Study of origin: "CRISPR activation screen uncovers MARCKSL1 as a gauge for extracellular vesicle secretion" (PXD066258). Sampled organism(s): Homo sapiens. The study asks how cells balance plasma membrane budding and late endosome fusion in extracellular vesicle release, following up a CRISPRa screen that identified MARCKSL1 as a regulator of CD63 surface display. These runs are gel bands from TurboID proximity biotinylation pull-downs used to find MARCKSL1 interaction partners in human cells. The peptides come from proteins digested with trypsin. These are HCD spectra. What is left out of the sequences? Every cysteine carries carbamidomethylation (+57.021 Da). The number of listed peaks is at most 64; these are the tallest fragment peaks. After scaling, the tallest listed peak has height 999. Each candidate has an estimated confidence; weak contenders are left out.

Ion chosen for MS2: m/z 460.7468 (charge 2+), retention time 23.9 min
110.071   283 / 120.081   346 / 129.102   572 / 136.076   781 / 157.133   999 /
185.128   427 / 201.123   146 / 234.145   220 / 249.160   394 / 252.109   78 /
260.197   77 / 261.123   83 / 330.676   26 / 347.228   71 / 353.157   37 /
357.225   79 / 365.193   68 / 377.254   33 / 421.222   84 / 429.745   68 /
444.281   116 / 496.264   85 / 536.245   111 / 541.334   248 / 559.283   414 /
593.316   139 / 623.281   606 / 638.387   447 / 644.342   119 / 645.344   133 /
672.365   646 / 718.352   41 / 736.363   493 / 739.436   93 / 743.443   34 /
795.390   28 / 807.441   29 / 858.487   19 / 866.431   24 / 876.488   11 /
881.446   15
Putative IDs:
  ALLSDM[+15.9949]VR 0.99
PTMs: oxidation on M6
Monoisotopic mass: 919.4797 Da
Explained intensity: 45%
Cleavages seen: 4 of 7
Source protein: Transcription elongation regulator 1 (TCERG1, O14776)
Protein positions: 905-912
Fragment matches:
110.071   283 (?) / 120.081   346 (?) / 129.102   572 (?) / 136.076   781 (?) / 157.133   999 (a2) /
185.128   427 (b2) / 201.123   146 (?) / 234.145   220 (?) / 249.160   394 (?) / 252.109   78 (?) /
260.197   77 (?) / 261.123   83 (?) / 330.676   26 (?) / 347.228   71 (?) / 353.157   37 (?) /
357.225   79 (y3-CH4SO) / 365.193   68 (?) / 377.254   33 (?) / 421.222   84 (y3) / 429.745   68 (?) /
444.281   116 (?) / 496.264   85 (?) / 536.245   111 (y4) / 541.334   248 (?) / 559.283   414 (y5-CH4SO) /
593.316   139 (?) / 623.281   606 (y5) / 638.387   447 (?) / 644.342   119 (?) / 645.344   133 (?) /
672.365   646 (y6-CH4SO) / 718.352   41 (y6-H2O) / 736.363   493 (y6) / 739.436   93 (?) / 743.443   34 (?) /
795.390   28 (?) / 807.441   29 (?) / 858.487   19 (?) / 866.431   24 (?) / 876.488   11 (?) /
881.446   15 (?)